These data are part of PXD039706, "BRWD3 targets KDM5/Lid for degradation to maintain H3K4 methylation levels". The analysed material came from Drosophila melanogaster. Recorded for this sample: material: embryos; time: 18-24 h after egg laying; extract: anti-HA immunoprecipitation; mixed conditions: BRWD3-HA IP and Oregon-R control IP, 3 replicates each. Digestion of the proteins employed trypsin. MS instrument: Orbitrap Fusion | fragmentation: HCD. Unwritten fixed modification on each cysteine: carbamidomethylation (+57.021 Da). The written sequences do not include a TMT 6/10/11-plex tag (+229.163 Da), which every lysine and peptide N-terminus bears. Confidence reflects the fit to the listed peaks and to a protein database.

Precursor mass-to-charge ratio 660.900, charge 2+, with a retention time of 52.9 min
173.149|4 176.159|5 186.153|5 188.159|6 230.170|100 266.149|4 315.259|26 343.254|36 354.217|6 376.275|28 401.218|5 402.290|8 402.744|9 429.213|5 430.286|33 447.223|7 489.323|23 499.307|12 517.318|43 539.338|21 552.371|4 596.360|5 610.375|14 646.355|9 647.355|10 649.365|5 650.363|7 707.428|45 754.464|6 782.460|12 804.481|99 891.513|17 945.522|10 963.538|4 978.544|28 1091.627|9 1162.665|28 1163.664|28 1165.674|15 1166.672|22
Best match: LSSPPAYK
Chance of being right: 0.99
Modified residues: only the fixed ones
Bonds covered: 7 of 7
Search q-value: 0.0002
Source protein: transketolase (Tkt, Q9VHN7)
Neutral mass: 1319.785 Da
Fragment assignments:
y1 +K	376.275
y2 +Y	539.338
y3 +A	610.375
y4 +P	707.428
y4++	354.217
y5 +P	804.481
y5++	402.744
y6 +S	891.513
y7 +S	978.544
b1 +L	343.254
b2 +S	430.286
b3 +S	517.318
b6 +PPA	782.460
b7 +Y	945.522
b3-H2O	499.307
b4-H2O	596.360
a1	315.259
a2	402.290
a3	489.323
a6	754.464
internal-PPA	266.149
internal-PPAY	429.213
whole tag	230.170